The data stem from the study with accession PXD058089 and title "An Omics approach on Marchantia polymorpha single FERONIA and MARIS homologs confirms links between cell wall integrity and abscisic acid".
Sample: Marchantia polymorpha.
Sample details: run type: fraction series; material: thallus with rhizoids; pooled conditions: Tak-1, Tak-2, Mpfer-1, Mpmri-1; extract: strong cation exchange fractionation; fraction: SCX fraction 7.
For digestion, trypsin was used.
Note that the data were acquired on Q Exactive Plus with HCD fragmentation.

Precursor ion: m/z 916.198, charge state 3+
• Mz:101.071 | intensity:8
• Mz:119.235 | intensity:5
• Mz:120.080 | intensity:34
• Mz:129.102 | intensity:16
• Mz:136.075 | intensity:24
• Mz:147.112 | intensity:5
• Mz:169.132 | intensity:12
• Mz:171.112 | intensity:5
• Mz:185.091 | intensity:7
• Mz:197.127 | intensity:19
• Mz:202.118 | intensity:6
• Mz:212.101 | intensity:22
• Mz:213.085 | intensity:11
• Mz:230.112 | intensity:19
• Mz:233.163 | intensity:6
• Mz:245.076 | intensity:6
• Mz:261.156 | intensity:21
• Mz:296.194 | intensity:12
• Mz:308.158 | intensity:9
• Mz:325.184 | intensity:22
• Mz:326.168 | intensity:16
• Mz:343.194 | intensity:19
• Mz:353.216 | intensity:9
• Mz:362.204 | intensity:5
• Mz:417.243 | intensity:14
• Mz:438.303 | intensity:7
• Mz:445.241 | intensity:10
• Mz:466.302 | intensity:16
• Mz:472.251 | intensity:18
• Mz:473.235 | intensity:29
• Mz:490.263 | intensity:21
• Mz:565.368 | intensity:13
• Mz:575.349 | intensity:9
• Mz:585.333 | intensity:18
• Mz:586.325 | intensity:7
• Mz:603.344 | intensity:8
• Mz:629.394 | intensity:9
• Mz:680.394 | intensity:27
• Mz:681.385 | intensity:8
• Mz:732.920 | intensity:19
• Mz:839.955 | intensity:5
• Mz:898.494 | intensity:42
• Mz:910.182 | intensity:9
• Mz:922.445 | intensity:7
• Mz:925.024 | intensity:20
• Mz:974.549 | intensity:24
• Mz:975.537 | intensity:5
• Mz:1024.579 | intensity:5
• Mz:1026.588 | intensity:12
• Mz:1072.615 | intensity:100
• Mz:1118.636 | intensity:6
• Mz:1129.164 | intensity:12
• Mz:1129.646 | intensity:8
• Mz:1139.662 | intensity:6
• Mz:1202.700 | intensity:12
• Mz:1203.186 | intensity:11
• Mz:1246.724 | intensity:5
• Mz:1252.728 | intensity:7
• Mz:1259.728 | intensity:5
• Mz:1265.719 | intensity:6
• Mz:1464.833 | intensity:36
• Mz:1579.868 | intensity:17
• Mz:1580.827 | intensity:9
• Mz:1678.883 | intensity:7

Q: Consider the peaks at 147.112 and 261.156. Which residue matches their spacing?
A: Here the gap is 114.044, a match for asparagine (N) with its residue mass of 114.043.

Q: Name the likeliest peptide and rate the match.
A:
  QTIFLPVVGLVDPDILKPGDLVGVNK, 99%

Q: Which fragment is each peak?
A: 147.112: y1; 261.156: y2; 417.243: y4; 629.394: y6; 898.494: y9; 1026.588: y10; 1139.662: y11; 1464.833: y14; 732.920: y14 2+; 1579.868: y15; 925.024: y18 2+; 974.549: y19 2+; 1072.615: y21 2+; 1129.164: y22 2+; 1202.700: y23 2+; 230.112: b2; 343.194: b3; 490.263: b4; 603.344: b5; 129.102: y1-H2O; 212.101: b2-H2O; 213.085: b2-NH3; 325.184: b3-H2O; 326.168: b3-NH3; 472.251: b4-H2O; 473.235: b4-NH3; 585.333: b5-H2O; 586.325: b5-NH3; 1265.719: b12-NH3; 101.071: a1; 202.118: a2; 575.349: a5; 910.182: precursor-H2O 3+; 169.132: int PV-CO; 171.112: int GL; 197.127: int PV; 296.194: int PVV; 353.216: int PVVG; 362.204: int TIF; 466.302: int PVVGL; 565.368: int PVVGLV; 120.080: Imm-F

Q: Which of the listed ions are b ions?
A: b2, b3, b4 and b5.

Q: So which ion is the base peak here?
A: The ion y21 2+ gives the peak at m/z 1072.615; it corresponds to the last 21 residues (PVVGLVDPDILKPGDLVGVNK), charge 2+.

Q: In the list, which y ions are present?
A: y1, y2, y4, y6, y9, y10, y11, y14, y15, y18, y19, y21, y22 and y23.